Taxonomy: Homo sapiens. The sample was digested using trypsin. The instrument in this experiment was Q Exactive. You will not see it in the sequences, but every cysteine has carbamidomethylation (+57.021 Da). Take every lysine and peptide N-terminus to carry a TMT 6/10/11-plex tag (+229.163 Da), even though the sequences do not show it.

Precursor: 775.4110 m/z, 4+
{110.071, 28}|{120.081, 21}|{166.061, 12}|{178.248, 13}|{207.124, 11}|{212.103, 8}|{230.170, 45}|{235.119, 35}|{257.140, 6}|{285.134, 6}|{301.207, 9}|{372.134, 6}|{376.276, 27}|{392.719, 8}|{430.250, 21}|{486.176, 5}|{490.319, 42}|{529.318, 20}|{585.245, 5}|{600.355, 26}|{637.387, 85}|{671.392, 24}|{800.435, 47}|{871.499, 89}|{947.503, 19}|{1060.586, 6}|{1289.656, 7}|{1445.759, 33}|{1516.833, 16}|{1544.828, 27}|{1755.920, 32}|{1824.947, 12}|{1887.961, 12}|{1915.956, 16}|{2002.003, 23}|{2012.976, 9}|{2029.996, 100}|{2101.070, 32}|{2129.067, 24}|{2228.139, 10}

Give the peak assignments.
y1	376.276
y2	490.319
y3	637.387
y5	871.499
b1	301.207
b2	430.250
b3	529.318
b4	600.355
b5	671.392
b6	800.435
b7	947.503
b8	1060.586
b10	1289.656
b11	1445.759
b12	1544.828
b14	1755.920
b15	1915.956
b16	2029.996
b17	2129.067
b18	2228.139
b16-NH3	2012.976
a12	1516.833
a15	1887.961
a16	2002.003
a17	2101.070
internal PH-CO	207.124
internal PN	212.103
internal PH	235.119
internal HF-CO	257.140
internal HF	285.134
internal PNC	372.134
internal PNCN	486.176
internal PNCNV	585.245
imm. H	110.071
imm. F	120.081
tag ion	230.170

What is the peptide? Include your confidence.
AEVAAEFLNDRVPNCNVVPHFNK (0.99)

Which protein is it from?
NEDD8-activating enzyme E1 catalytic subunit (UBA3, Q8TBC4), residues 125 to 147.

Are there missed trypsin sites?
The count is 1, after R11.

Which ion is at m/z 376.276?
That peak, m/z 376.276, is y1: the last residue (K), charge 1+.

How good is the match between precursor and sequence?
We calculate m/z 775.4116, so the error is -0.8 ppm.